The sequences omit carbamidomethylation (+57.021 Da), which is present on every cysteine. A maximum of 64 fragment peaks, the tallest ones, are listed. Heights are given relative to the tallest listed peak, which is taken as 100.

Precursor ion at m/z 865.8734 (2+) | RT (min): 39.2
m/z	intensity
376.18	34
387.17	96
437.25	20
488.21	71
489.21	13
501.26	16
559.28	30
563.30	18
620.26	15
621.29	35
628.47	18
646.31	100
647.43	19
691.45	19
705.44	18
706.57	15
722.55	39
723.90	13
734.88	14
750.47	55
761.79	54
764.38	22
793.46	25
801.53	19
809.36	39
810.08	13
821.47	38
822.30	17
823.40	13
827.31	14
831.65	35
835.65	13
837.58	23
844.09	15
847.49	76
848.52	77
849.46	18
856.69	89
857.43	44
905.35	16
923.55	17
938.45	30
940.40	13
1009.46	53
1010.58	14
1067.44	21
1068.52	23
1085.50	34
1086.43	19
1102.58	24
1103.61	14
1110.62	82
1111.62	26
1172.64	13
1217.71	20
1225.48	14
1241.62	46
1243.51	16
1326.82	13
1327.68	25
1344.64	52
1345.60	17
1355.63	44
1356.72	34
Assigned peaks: 376.18 b3, 387.17 y3, 488.21 y4, 489.21 y4 M+1, 559.28 y5, 621.29 b5, 646.31 y6, 647.43 y6 M+1, 734.88 y13(2+), 793.46 b7, 809.36 y7, 856.69 precursor-18(2+), 905.35 b8-17, 938.45 y8, 1009.46 y9, 1010.58 y9 M+1, 1067.44 b9-18, 1068.52 b9-17, 1085.50 b9, 1086.43 b9 M+1, 1110.62 y10, 1111.62 y10 M+1, 1225.48 b11-18, 1241.62 y11, 1243.51 b11, 1344.64 b12, 1345.60 b12 M+1, 1355.63 y12, 1356.72 y12 M+1
Candidate: M(ox)DINMTAEYSATPDR, probability 99%
Mods: oxidation on M1; Formula: C70H111N19O28S2; Calculated monoisotopic mass: 1729.7287 Da; Error: +2.0 ppm; Intensity explained: 56%; Bond coverage: 11 of 14

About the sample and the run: The sample comes from Cutibacterium granulosum DSM 20700. Proteins were cut into peptides with trypsin. MS instrument: Orbitrap Fusion Lumos | fragmentation: CID. Fragment m/z values are accurate only to about 0.5.